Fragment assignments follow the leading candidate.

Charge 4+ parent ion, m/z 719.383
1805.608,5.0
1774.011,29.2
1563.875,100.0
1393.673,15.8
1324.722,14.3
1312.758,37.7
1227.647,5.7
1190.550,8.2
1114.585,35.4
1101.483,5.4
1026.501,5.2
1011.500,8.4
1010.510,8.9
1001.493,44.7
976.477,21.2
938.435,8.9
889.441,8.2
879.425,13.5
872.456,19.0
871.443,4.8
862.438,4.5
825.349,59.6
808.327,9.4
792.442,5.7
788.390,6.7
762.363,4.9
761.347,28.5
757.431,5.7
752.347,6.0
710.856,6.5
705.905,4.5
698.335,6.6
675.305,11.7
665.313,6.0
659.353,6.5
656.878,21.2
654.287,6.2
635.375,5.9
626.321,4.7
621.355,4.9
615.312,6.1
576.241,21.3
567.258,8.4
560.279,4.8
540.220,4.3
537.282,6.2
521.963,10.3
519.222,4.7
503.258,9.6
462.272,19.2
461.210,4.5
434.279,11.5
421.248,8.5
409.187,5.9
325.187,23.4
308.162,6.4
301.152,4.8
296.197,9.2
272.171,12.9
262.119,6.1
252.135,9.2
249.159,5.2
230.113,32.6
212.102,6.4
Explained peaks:
252.135 → internal PPG
409.187 → y(3)
461.210 → y(9)-NH3(2+)
462.272 → internal PPGPI
503.258 → y(5)-CH4SO
521.963 → b(16)(3+)
567.258 → y(5)
621.355 → b(12)(2+)
654.287 → y(6)
656.878 → b(13)(2+)
808.327 → y(8)-NH3
825.349 → y(8)
938.435 → y(9)
1312.758 → b(13)
1563.875 → b(16)
1774.011 → b(18)
Peptide matches: {"VTVHGVGLHGLK(carb)APPGPIYLGNSGTSM(ox)R": 0.20, "(carb)-VTVHGVGLHGLKAPPGPIYLGNSGTSM(ox)R": 0.15}

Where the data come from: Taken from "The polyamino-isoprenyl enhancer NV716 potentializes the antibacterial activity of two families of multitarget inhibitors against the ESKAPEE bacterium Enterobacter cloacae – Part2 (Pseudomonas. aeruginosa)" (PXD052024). Origin (species): Pseudomonas aeruginosa BWHPSA046. Cleaved with trypsin. Instrument used: Q Exactive Plus. These are deconvoluted peaks, so an ion of higher charge, the precursor included, can appear at its 1+ m/z.